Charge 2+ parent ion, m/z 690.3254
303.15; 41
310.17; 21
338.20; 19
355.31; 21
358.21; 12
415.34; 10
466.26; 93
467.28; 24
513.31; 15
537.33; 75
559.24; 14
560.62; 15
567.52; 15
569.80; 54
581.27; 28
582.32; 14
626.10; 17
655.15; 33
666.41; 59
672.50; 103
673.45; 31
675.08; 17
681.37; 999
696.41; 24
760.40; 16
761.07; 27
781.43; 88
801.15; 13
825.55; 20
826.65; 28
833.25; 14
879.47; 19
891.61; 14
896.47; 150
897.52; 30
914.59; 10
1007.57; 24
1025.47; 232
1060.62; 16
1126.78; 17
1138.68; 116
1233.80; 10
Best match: QLIEDDEAYQR
Probability correct: 0.99
Mods: none
Formula: C58H90N16O23
Calculated monoisotopic mass: 1378.6365 Da
Bond coverage: 8 of 10
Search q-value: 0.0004
Observed mass: 1378.636 Da
Residues whose order the peaks leave open: Q1-L2, Q10-R11
Fragment annotation:
m/z 303.15: y2
m/z 355.31: b3
m/z 466.26: y3
m/z 537.33: y4
m/z 569.80: y9 2+
m/z 581.27: b5-H2O
m/z 666.41: y5
m/z 681.37: parent-H2O 2+
m/z 696.41: b6-H2O
m/z 781.43: y6
m/z 896.47: y7
m/z 1007.57: y8-H2O
m/z 1025.47: y8
m/z 1138.68: y9

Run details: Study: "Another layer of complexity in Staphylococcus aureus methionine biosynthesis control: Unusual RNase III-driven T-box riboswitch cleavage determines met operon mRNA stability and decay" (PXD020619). This sample is of Staphylococcus aureus subsp. aureus str. Newman origin. Sample conditions: strain: Newman; material: cells; medium: chemically defined medium without methionine; treatment: methionine addition after methionine deprivation; dose: 10 mM methionine. The digest was prepared with trypsin. The fragment scans are low resolution (about ±0.5 m/z).